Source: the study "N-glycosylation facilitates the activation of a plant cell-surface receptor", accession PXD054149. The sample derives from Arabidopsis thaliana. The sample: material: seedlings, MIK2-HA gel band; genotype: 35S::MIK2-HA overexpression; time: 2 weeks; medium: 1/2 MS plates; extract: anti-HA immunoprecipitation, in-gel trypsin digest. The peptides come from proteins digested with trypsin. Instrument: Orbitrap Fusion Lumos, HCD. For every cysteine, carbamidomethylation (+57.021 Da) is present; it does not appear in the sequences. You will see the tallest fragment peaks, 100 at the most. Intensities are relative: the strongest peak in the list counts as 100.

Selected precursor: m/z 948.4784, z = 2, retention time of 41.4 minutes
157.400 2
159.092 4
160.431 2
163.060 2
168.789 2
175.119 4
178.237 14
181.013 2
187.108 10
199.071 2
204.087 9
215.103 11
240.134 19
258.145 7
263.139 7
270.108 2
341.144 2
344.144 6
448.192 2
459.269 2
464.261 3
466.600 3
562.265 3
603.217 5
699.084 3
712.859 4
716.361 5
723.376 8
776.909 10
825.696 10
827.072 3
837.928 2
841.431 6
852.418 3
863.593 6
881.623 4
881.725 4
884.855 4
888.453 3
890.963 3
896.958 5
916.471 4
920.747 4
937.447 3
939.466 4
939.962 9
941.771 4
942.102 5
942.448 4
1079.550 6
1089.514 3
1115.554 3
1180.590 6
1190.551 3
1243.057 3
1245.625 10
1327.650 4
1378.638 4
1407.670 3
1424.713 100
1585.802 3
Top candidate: DVEKPFTNLEYTGINR
Match confidence: 99%
Chemical formula: C84H130N22O28; Monoisotopic mass: 1894.9425 Da; Mass error: -0.1 ppm; Matched intensity: 58%; Backbone bonds with an ion: 11 of 15; Observed mass: 1894.942 Da
Peak assignments:
175.119  y1
187.108  a2
215.103  b2
240.134  int(EK-H2O)
258.145  int(EK)
344.144  b3
459.269  y4
712.859  y12++
716.361  b6
723.376  y6
776.909  y13++
841.431  y14++
852.418  y7
890.963  y15++
939.466  precursor-H2O++
939.962  precursor-NH3++
1079.550  y9
1180.590  y10
1327.650  y11
1424.713  y12